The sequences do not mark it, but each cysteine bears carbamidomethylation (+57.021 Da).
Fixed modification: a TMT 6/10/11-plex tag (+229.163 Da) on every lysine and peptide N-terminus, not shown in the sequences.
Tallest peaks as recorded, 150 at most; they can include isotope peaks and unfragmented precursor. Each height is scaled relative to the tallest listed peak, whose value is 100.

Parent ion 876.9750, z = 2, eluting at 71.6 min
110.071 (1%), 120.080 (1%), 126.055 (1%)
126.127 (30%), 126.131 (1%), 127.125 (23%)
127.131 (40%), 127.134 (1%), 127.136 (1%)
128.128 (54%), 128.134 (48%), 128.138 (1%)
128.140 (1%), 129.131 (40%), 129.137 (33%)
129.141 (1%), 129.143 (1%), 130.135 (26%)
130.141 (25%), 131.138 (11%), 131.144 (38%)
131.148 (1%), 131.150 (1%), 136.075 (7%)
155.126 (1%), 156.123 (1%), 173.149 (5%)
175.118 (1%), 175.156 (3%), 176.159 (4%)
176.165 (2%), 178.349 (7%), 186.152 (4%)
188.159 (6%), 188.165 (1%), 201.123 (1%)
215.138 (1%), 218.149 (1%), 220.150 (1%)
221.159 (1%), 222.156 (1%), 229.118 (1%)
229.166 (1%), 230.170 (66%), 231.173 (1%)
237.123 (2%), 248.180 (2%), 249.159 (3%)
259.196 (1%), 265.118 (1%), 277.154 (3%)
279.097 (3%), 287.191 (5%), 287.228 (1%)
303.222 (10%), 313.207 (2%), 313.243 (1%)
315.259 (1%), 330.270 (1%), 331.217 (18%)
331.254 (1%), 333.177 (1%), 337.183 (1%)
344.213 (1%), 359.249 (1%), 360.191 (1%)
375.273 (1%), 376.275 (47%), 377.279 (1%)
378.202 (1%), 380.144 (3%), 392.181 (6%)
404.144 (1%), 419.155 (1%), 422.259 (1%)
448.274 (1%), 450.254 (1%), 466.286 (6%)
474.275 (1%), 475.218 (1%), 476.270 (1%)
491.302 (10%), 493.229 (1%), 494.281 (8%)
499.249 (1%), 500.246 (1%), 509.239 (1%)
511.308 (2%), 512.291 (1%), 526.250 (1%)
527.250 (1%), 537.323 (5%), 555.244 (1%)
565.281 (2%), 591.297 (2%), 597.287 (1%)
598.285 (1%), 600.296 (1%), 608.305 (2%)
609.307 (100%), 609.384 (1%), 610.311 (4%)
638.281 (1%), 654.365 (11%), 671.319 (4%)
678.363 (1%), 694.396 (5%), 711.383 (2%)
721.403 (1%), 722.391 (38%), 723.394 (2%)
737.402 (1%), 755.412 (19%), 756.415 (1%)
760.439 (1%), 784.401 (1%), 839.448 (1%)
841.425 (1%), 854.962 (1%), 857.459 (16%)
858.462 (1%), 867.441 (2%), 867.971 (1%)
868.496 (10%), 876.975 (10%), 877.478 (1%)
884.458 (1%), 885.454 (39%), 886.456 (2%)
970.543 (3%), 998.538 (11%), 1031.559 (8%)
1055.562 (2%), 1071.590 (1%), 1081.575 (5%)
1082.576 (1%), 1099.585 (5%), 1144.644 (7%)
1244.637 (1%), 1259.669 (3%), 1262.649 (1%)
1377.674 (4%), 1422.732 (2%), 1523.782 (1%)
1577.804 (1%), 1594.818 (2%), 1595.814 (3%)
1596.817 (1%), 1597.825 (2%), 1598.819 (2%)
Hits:
1) TYDLYITYDK (99%)
Modifications: only the fixed ones
Share of listed intensity explained: 89%
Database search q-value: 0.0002
Peak assignments:
- 376.275: y1 +K
- 491.302: y2 +D
- 654.365: y3 +Y
- 755.412: y4 +T
- 868.496: y5 +I
- 1031.559: y6 +Y
- 1144.644: y7 +L
- 1259.669: y8 +D
- 1422.732: y9 +Y
- 331.217: b1 +T
- 494.281: b2 +Y
- 609.307: b3 +D
- 722.391: b4 +L
- 885.454: b5 +Y
- 998.538: b6 +I
- 1099.585: b7 +T
- 1262.649: b8 +Y
- 1377.674: b9 +D
- 359.249: y1-NH3
- 474.275: y2-NH3
- 737.402: y4-H2O
- 476.270: b2-H2O
- 591.297: b3-H2O
- 867.441: b5-H2O
- 1081.575: b7-H2O
- 1244.637: b8-H2O
- 303.222: a1
- 466.286: a2
- 694.396: a4
- 857.459: a5
- 970.543: a6
- 1071.590: a7
- 867.971: precursor-H2O++
- 876.975: precursor++
- 201.123: internal DL-CO
- 215.138: internal IT
- 229.118: internal DL
- 237.123: internal TY-CO
- 249.159: internal LY-CO
- 265.118: internal TY
- 277.154: internal LY
- 279.097: internal YD
- 360.191: internal YIT-H2O
- 378.202: internal YIT
- 380.144: internal TYD
- 392.181: internal YDL
- 493.229: internal ITYD
- 555.244: internal YDLY
- 136.075: Imm-Y
- 230.170: whole tag
- 126.127: reporter
- 126.131: reporter
- 127.125: reporter
- 127.131: reporter
- 127.134: reporter
- 127.136: reporter
- 128.128: reporter
- 128.134: reporter
- 128.138: reporter
- 128.140: reporter
- 129.131: reporter
- 129.137: reporter
- 129.141: reporter
- 129.143: reporter
- 130.135: reporter
- 130.141: reporter
- 131.138: reporter
- 131.144: reporter
- 131.148: reporter
- 131.150: reporter
- 231.173: whole tag isotope
- 377.279: y1 isotope
- 610.311: b3 isotope
- 723.394: b4 isotope
- 756.415: y4 isotope
- 858.462: a5 isotope
- 877.478: precursor++ isotope
- 886.456: b5 isotope
- 1082.576: b7-H2O isotope

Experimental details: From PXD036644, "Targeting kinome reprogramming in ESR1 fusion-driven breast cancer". Species in the dataset: Homo sapiens and Mus musculus. Recorded for this sample: material: patient-derived xenograft tumor; clinical group: ER-positive breast cancer; fraction: 04. Proteolytic enzyme: trypsin. The peptide ions were fragmented by HCD; the mass spectrometer was LTQ Orbitrap.